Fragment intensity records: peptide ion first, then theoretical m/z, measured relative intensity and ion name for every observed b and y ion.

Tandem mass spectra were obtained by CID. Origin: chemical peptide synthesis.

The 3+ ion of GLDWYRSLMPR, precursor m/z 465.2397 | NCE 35
171.1128 632 "b2" / 175.1190 95 "y1" / 202.1097 16 "y3++" /
258.6518 29 "y4++" / 272.1717 246 "y2" / 286.1397 326 "b3" /
302.1678 99 "y5++" / 380.2184 259 "y6++" / 396.1954 676 "b6++" /
403.2122 1143 "y3" / 439.7114 411 "b7++" / 461.7500 11 "y7++" /
472.2191 90 "b4" / 496.2534 1261 "b8++" / 516.2963 126 "y4" /
554.7897 1675 "y8++" / 561.7737 254 "b9++" / 603.3283 1031 "y5" /
610.3000 64 "b10++" / 612.3032 10000 "y9++" / 635.2824 72 "b5" /
668.8452 282 "y10++" / 759.4294 11 "y6" / 791.3835 65 "b6" /
878.4155 48 "b7" / 922.4927 4 "y7" / 991.4996 13 "b8" /
1122.5400 2 "b9"

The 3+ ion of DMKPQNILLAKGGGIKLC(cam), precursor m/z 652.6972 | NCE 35
210.6174 4 "y3++" / 247.0747 38 "b2" / 267.1594 5 "y4++" /
292.1326 288 "y2" / 324.1809 11 "y6++" / 352.6916 7 "y7++" /
375.1697 101 "b3" / 414.2076 173 "b7++" / 416.7391 273 "y8++" /
420.2275 293 "y3" / 452.2577 152 "y9++" / 470.7497 133 "b8++" /
472.2224 33 "b4" / 508.7997 209 "y10++" / 527.2917 114 "b9++" /
533.3116 110 "y4" / 565.3417 313 "y11++" / 590.3331 207 "y5" /
600.2810 103 "b5" / 621.8838 175 "y12++" / 626.8577 133 "b11++" /
647.3545 5 "y6" / 655.3685 23 "b12++" / 683.8792 79 "b13++" /
704.3760 2080 "y7" / 712.3900 90 "b14++" / 714.3239 184 "b6" /
742.9345 130 "y14++" / 768.9319 196 "b15++" / 791.4609 10000 "y15++" /
827.4080 358 "b7" / 832.4709 1298 "y8" / 832.9794 1298 "b16++" /
855.5084 560 "y16++" / 889.5215 1230 "b17++" / 903.5081 423 "y9" /
940.4921 308 "b8" / 1016.5921 241 "y10" / 1053.5762 310 "b9" /
1124.6133 478 "b10" / 1129.6761 158 "y11" / 1242.7603 27 "y12" /
1252.7083 17 "b11" / 1309.7296 5 "b12" / 1356.8032 42 "y13" /
1366.7511 2 "b13" / 1536.8567 3 "b15"

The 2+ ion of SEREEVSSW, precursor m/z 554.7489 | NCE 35
205.0972 4824 "y1" / 217.0819 235 "b2" / 292.1292 4880 "y2" /
316.1377 99 "b5++" / 373.1830 399 "b3" / 379.1612 3584 "y3" /
409.1880 108 "b7++" / 452.7040 718 "b8++" / 478.2296 1013 "y4" /
502.2256 467 "b4" / 511.2329 235 "y8++" / 607.2722 184 "y5" /
631.2682 1685 "b5" / 730.3366 10000 "b6" / 736.3148 234 "y6" /
817.3687 6738 "b7" / 892.4159 406 "y7" / 904.4007 8057 "b8" /
1021.4585 17 "y8"

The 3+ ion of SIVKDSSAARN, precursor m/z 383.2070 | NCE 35
133.0608 25 "y1" / 180.6031 24 "y3++" / 201.1234 1172 "b2" /
214.6470 2 "b4++" / 216.1217 227 "y4++" / 259.6377 49 "y5++" /
272.1605 20 "b5++" / 289.1619 111 "y2" / 300.1918 84 "b3" /
303.1537 8 "y6++" / 359.1925 181 "b7++" / 360.1990 756 "y3" /
394.7111 96 "b8++" / 424.7147 299 "y8++" / 428.2867 7 "b4" /
430.2296 49 "b9++" / 431.2361 485 "y4" / 474.2489 10000 "y9++" /
508.2802 96 "b10++" / 518.2681 344 "y5" / 530.7909 37 "y10++" /
543.3137 14 "b5" / 605.3002 7 "y6" / 630.3457 34 "b6" /
717.3777 127 "b7" / 720.3271 26 "y7" / 788.4149 26 "b8" /
848.4221 2 "y8" / 859.4520 2 "b9"

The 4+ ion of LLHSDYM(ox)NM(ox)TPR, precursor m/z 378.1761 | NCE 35
175.1190 616 "y1" / 182.6208 47 "b3++" / 187.1133 116 "y3++" /
226.1368 239 "b4++" / 227.1754 297 "b2" / 260.6310 345 "y4++" /
272.1717 948 "y2" / 283.6503 1862 "b5++" / 317.6525 161 "y5++" /
364.2343 1071 "b3" / 365.1819 10000 "b6++" / 373.2194 180 "y3" /
391.1702 92 "y6++" / 428.5096 114 "y10+++" / 438.6996 2052 "b7++" /
466.2043 2219 "y11+++" / 472.7019 194 "y7++" / 495.7211 912 "b8++" /
520.2548 17 "y4" / 530.2153 153 "y8++" / 566.2933 461 "b5" /
569.2388 222 "b9++" / 573.7313 17 "y9++" / 634.2977 12 "y5" /
642.2608 50 "y10++" / 668.2890 14 "b11++" / 729.3566 102 "b6" /
781.3331 20 "y6" / 876.3920 91 "b7"

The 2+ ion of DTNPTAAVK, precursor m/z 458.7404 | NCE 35
147.1128 346 "y1" / 217.0819 2477 "b2" / 245.1552 8 "y5++" /
246.1812 184 "y2" / 293.6816 444 "y6++" / 317.2183 249 "y3" /
331.1248 998 "b3" / 350.7030 3303 "y7++" / 388.2554 174 "y4" /
401.2269 430 "y8++" / 428.1776 324 "b4" / 489.3031 267 "y5" /
529.2253 78 "b5" / 586.3559 10000 "y6" / 600.2624 133 "b6" /
671.2995 192 "b7" / 700.3988 6982 "y7" / 770.3679 997 "b8" /
801.4465 8 "y8"

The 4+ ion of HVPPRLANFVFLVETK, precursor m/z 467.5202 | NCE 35
147.1128 51 "y1" / 189.1052 88 "y3++" / 216.1237 26 "b4++" /
234.1466 65 "b6+++" / 237.1346 203 "b2" / 238.6394 100 "y4++" /
248.1605 213 "y2" / 257.8257 71 "b7+++" / 294.1743 60 "b5++" /
295.1814 614 "y5++" / 334.1874 42 "b3" / 344.8628 637 "b9+++" /
368.7156 5044 "y6++" / 377.2031 555 "y3" / 377.8856 10000 "b10+++" /
386.2348 127 "b7++" / 418.2498 296 "y7++" / 426.9084 2395 "b11+++" /
431.2401 299 "b4" / 443.2563 1256 "b8++" / 464.6031 10 "b12+++" /
476.2715 1920 "y4" / 479.6135 68 "y12+++" / 491.7840 31 "y8++" /
497.6259 947 "b13+++" / 516.7905 9814 "b9++" / 540.6401 260 "b14+++" /
544.3154 107 "y14+++" / 548.8055 79 "y9++" / 566.3247 4185 "b10++" /
574.3226 312 "b15+++" / 577.3382 24 "y15+++" / 584.3240 38 "y10++" /
587.3412 276 "b5" / 589.3555 1509 "y5" / 639.8589 4153 "b11++" /
640.8661 860 "y11++" / 696.4009 580 "b12++" / 700.4253 13 "b6" /
736.4240 7905 "y6" / 767.4431 15 "y13++" / 771.4624 10 "b7" /
835.4924 33 "y7" / 865.5036 4 "y15++" / 885.5054 10 "b8" /
1032.5737 3 "b9"

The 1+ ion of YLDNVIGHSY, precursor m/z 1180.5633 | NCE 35
392.1816 166 "b3" / 406.1721 898 "y3" / 463.1936 1733 "y4" /
506.2245 102 "b4" / 576.2776 2939 "y5" / 605.2930 1042 "b5" /
675.3461 415 "y6" / 718.3770 559 "b6" / 775.3985 507 "b7" /
789.3890 2529 "y7" / 904.4159 1142 "y8" / 912.4574 10000 "b8" /
999.4894 8262 "b9" / 1017.5000 844 "y9"

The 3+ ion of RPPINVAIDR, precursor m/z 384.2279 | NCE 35
127.5842 11 "b2++" / 175.1190 176 "y1" / 176.1106 212 "b3++" /
202.1186 325 "y3++" / 232.6526 182 "b4++" / 237.6372 1639 "y4++" /
254.1611 458 "b2" / 287.1714 1209 "y5++" / 289.6741 3113 "b5++" /
290.1459 3113 "y2" / 339.2083 8218 "b6++" / 344.1928 1775 "y6++" /
351.2139 108 "b3" / 374.7269 10000 "b7++" / 403.2299 8589 "y3" /
431.2689 1288 "b8++" / 449.2613 379 "y8++" / 464.2980 1301 "b4" /
474.2671 7754 "y4" / 488.7823 68 "b9++" / 573.3355 1187 "y5" /
578.3409 2124 "b5" / 677.4093 1171 "b6" / 687.3784 323 "y6" /
748.4464 180 "b7" / 800.4625 5 "y7"